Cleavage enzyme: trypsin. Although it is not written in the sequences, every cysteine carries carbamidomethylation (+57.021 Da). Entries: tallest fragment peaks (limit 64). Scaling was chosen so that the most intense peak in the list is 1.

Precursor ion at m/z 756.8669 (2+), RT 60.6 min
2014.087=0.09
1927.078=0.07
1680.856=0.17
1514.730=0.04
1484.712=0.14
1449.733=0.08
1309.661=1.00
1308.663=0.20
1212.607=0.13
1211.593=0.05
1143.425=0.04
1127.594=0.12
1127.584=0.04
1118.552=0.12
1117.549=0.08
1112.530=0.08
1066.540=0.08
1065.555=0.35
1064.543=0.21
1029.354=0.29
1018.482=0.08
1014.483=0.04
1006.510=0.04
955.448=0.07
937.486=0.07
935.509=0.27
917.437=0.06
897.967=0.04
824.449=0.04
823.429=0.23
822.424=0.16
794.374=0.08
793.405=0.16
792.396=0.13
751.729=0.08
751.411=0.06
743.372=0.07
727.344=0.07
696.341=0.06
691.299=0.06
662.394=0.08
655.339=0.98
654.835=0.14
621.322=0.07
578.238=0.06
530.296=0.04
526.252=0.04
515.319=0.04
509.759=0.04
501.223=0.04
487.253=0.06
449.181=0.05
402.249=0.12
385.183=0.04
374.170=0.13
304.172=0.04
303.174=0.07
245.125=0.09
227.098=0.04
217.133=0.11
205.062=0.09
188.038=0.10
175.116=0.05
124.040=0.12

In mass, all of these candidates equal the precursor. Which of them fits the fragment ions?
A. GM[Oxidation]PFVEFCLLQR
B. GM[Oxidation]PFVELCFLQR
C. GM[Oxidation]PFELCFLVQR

Choice C, GM[Oxidation]PFELCFLVQR. Matched fragment ions of the b and y series: 8 for A, 8 for B and 15 for C.

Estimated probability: 0.99
Fragment ions:
175.116: y1
205.062: b2
303.174: y2
374.170: int(PFE)
385.183: b4-CH4SO
402.249: y3
449.181: b4
487.253: int(PFEL)
515.319: y4
578.238: b5
654.835: y10^2
662.394: y5
691.299: b6
822.424: y6
935.509: y7
1064.543: y8
1211.593: y9
1308.663: y10